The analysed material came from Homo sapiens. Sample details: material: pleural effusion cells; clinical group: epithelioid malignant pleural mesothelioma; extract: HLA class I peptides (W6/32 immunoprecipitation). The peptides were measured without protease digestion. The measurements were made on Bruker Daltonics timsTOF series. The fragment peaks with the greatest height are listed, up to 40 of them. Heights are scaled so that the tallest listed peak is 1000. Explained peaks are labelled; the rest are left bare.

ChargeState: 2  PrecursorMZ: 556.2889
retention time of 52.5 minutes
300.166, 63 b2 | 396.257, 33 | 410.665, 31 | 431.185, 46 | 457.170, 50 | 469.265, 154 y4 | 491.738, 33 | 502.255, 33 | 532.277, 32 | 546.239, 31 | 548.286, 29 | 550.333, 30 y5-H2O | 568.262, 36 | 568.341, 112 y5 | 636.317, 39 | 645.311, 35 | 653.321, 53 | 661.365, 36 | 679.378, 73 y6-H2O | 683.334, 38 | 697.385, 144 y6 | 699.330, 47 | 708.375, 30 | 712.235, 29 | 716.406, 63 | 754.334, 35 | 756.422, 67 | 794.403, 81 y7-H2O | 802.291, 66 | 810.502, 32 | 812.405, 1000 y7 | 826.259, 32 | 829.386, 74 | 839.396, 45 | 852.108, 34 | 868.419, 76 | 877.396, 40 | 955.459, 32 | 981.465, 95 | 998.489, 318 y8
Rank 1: LWDEVLSHL
Probability: 99%
Formula: C52H78N12O15
Precursor mass error: -6.9 ppm
Intensity explained: 59%
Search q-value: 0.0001
Precursor neutral mass: 1110.563 Da
Order not fixed by the main ion series: L6-L9